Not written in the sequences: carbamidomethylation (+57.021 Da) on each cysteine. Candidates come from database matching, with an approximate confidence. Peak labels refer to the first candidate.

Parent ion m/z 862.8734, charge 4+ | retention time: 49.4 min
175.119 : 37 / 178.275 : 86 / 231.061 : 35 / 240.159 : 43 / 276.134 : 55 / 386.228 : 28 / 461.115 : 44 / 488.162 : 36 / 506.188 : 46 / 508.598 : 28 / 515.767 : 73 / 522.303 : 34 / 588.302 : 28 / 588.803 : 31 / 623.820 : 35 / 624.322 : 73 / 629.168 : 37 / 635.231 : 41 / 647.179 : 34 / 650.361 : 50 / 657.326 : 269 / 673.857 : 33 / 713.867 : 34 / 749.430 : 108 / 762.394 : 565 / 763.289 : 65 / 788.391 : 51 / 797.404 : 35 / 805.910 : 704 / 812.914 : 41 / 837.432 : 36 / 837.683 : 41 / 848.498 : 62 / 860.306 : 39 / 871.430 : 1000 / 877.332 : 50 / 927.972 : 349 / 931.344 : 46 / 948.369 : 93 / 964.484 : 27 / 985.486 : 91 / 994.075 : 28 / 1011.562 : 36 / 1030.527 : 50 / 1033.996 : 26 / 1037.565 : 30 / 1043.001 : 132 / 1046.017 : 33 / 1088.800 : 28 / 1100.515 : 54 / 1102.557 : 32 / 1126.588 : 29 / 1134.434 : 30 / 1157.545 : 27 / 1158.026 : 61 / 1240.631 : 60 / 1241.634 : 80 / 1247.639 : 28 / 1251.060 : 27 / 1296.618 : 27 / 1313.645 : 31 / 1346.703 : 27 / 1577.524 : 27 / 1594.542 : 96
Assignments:
m/z 175.119: y1 +R
m/z 1030.527: y8
m/z 515.767: y8²⁺
m/z 1313.645: y11 +PAD
m/z 657.326: y11²⁺
m/z 713.867: y12²⁺ +L
m/z 762.394: y13²⁺ +P
m/z 508.598: y13³⁺
m/z 805.910: y14²⁺ +S
m/z 871.430: y15²⁺ +M
m/z 927.972: y16²⁺ +I
m/z 985.486: y17²⁺ +D
m/z 1043.001: y18²⁺ +N(deam)
m/z 1100.515: y19²⁺ +D
m/z 1158.026: y20²⁺ +D
m/z 1251.060: y22²⁺ +GE
m/z 276.134: b2 +FQ
m/z 506.188: b4 +DD
m/z 635.231: b5 +E
m/z 763.289: b6 +Q
m/z 877.332: b7 +N
m/z 948.369: b8 +A
m/z 1134.434: b10 +GE
m/z 1594.542: b14
m/z 1296.618: y11-NH3
m/z 797.404: y14-NH3²⁺
m/z 1033.996: y18-H2O²⁺
m/z 860.306: b7-NH3
m/z 931.344: b8-NH3
m/z 1577.524: b14-NH3
m/z 231.061: int DD
m/z 461.115: int DDN(deam)D
m/z 488.162: int QDDE
Match: FQDDEQNAGEDDN(deam)DIMSPLPADEEAELQRR
Chance of being right: 99%
Lower-ranked matches: n/a
Mods: deamidation on N13
Elemental formula: C140H214N40O60S
Mass error: +0.0 ppm
Matched intensity: 77%
Bond coverage: 18 of 29
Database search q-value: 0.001
Observed mass: 3447.464 Da

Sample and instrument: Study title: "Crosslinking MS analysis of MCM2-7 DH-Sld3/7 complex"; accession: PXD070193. The sample derives from Saccharomyces cerevisiae. Enzyme: trypsin. MS instrument: Orbitrap Fusion Lumos.